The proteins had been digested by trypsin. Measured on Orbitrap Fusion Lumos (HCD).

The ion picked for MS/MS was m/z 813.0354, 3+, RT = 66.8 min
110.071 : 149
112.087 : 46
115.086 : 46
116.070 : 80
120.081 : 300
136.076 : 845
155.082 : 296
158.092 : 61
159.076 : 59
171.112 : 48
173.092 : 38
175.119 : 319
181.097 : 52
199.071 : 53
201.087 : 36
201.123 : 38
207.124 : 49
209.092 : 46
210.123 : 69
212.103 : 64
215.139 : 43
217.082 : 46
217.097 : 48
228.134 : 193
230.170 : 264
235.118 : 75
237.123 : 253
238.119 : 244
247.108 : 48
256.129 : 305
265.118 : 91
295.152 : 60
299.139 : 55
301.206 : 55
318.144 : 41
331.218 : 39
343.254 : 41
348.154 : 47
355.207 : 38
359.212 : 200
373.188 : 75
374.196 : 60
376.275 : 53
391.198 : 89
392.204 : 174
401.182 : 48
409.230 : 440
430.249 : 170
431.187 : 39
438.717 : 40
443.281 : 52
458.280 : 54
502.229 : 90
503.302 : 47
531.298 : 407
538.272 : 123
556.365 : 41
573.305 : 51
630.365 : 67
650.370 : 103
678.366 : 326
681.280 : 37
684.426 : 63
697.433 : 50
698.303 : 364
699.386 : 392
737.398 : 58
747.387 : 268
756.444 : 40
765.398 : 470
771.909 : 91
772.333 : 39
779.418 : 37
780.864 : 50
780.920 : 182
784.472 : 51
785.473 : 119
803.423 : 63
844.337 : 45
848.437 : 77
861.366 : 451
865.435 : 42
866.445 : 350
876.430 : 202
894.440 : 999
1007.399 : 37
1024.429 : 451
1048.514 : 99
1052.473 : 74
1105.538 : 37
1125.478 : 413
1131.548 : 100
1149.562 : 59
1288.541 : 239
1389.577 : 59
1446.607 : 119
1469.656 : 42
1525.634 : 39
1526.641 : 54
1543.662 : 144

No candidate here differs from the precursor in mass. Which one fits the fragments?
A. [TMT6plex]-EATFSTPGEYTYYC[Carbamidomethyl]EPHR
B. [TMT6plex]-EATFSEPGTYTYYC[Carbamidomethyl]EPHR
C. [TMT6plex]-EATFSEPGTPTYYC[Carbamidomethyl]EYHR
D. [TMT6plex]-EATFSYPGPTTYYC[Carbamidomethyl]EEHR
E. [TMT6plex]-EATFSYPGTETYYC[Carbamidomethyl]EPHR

[TMT6plex]-EATFSEPGTYTYYC[Carbamidomethyl]EPHR, listed as B.

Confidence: very strong, 99%
What each peak is: 110.071: immonium H | 112.087: immonium R-NH3 | 120.081: immonium F | 136.076: immonium Y | 155.082: internal PG | 158.092: y1-NH3 | 159.076: internal GT | 173.092: internal AT | 175.119: y1 | 199.071: internal SE-H2O | 207.124: internal PH-CO | 217.082: internal SE | 230.170: tag ion | 235.118: internal PH | 237.123: internal TY-CO | 238.119: internal PGT-H2O | 247.108: internal TY-H2O | 256.129: internal PGT | 265.118: internal TY | 295.152: y2-NH3 | 331.218: a1 | 359.212: b1 | 392.204: y3-NH3 | 409.230: y3 | 430.249: b2 | 431.187: y6^2 | 503.302: a3 | 531.298: b3 | 538.272: y4 | 650.370: a4 | 678.366: b4 | 681.280: y5-NH3 | 698.303: y5 | 737.398: a5 | 747.387: b5-H2O | 765.398: b5 | 772.333: y12^2 | 844.337: y6-NH3 | 861.366: y6 | 866.445: a6 | 876.430: b6-H2O | 894.440: b6 | 1007.399: y7-NH3 | 1024.429: y7 | 1048.514: b8 | 1125.478: y8 | 1131.548: b9-H2O | 1149.562: b9 | 1288.541: y9 | 1389.577: y10 | 1446.607: y11 | 1526.641: y12-NH3 | 1543.662: y12